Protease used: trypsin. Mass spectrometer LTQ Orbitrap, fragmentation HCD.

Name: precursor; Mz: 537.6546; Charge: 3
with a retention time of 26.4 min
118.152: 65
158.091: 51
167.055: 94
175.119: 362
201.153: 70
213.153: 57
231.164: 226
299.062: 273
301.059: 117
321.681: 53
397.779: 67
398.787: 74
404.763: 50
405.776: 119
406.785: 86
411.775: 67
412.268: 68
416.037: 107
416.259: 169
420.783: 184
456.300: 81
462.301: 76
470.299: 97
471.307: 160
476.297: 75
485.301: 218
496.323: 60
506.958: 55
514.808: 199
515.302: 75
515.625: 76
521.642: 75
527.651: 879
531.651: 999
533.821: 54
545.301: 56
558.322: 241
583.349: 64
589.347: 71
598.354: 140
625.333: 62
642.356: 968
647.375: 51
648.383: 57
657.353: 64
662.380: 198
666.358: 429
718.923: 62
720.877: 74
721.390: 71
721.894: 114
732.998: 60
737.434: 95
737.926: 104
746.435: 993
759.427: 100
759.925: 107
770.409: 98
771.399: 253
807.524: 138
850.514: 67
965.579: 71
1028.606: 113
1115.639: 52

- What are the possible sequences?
  [Dimethyl:2H(4)]-SK[Dimethyl:2H(4)]SESPK[Dimethyl:2H(4)]EPEQLR
Chance of being right: 90%

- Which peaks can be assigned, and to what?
  158.091: y1-NH3
175.119: y1
321.681: y5++
411.775: b7-H2O++
412.268: b7-NH3++
416.259: y3
420.783: b7++
476.297: b8-H2O++
485.301: b8++
496.323: b4
514.808: y8++
531.651: p-H2O+++
545.301: y4
558.322: y9++
583.349: b5
589.347: b10-H2O++
598.354: b10++
625.333: y5-NH3
642.356: y5
657.353: y11-H2O++
662.380: b11++
666.358: y11++
718.923: b12++
737.434: y12-H2O++
737.926: y12-NH3++
746.435: y12++
771.399: y6
1028.606: y8
1115.639: y9

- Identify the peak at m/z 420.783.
  What appears at m/z 420.783 is b7++, namely the first 7 residues (SKSESPK), charge 2+.

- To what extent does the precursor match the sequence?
  By calculation the m/z is 537.6549, which means an error of -0.5 ppm.

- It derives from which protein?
  Heterogeneous nuclear ribonucleoprotein A1 (Hnrnpa1, P49312), residues 2 to 14.

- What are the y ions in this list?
  y1, y3, y4, y5, y6, y8, y9, y11 and y12.